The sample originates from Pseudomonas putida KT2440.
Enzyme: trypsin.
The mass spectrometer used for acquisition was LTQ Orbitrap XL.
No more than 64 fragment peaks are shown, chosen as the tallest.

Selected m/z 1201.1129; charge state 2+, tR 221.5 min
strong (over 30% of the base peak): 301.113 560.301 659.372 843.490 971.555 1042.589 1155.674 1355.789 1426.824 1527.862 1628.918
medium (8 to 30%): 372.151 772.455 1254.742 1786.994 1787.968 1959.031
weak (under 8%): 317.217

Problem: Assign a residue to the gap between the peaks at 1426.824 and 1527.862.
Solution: For a gap of 101.038, the match is threonine (T), with residue mass 101.048.

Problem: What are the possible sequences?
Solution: ANDAAGDGTTTATVLAQAIVNEGLK, 0.99

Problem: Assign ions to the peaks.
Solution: 317.217 = y3; 560.301 = y5; 659.372 = y6; 772.455 = y7; 843.490 = y8; 971.555 = y9; 1042.589 = y10; 1155.674 = y11; 1254.742 = y12; 1355.789 = y13; 1426.824 = y14; 1527.862 = y15; 1628.918 = y16; 1786.994 = y18; 1959.031 = y20; 301.113 = b3; 372.151 = b4

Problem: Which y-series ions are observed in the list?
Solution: y3, y5, y6, y7, y8, y9, y10, y11, y12, y13, y14, y15, y16, y18 and y20.

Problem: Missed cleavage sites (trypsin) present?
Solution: No site was missed.

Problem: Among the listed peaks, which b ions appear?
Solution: b3 and b4.

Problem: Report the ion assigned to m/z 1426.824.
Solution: The peak at m/z 1426.824 is y14: the last 14 residues (ATVLAQAIVNEGLK), charge 1+.